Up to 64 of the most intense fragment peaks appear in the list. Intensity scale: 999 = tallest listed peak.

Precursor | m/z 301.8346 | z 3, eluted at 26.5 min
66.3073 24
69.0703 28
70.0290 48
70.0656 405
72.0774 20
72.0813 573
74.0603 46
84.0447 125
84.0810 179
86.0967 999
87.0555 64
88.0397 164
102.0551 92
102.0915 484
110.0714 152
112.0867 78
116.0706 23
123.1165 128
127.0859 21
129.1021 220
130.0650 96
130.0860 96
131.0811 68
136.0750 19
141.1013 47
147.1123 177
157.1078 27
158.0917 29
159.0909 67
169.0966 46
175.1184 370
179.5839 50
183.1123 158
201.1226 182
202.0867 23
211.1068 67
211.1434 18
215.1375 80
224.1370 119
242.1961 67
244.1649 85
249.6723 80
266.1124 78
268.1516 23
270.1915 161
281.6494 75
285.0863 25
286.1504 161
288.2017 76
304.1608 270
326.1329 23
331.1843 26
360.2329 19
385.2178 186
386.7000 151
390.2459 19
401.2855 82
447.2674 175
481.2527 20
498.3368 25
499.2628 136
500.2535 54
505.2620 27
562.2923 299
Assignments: immonium L/I (86.0967) | immonium V (72.0813) | y1 (175.1184) | y5 (562.2923) | immonium K-NH3 (84.0810) | y4 (447.2674) | immonium D (88.0397) | y7-H2O^2+ (386.7000) | immonium E-H2O (84.0447) | y4^2+ (224.1370) | immonium E (102.0551) | a2 (215.1375) | immonium R-NH3 (112.0867) | y5^2+ (281.6494) | y1-NH3 (158.0917) | y1-H2O (157.1078) | y6^2+ (331.1843) | y3 (390.2459)
Proposed peptides:
* LEVDGSKR, probability 99%
Formula: C37H66N12O14 | Theoretical neutral mass: 902.4821 Da | Precursor error: -0.2 ppm | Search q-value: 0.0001 | Protein's organism: Saccharomyces cerevisiae

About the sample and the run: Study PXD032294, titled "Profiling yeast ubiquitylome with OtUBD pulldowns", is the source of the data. This sample is of Saccharomyces cerevisiae origin. Sample details: material: whole cell lysate, affinity pulldown eluate; medium: YPD; time: mid-exponential phase. Digestion was done with trypsin. MS/MS acquired on Q Exactive.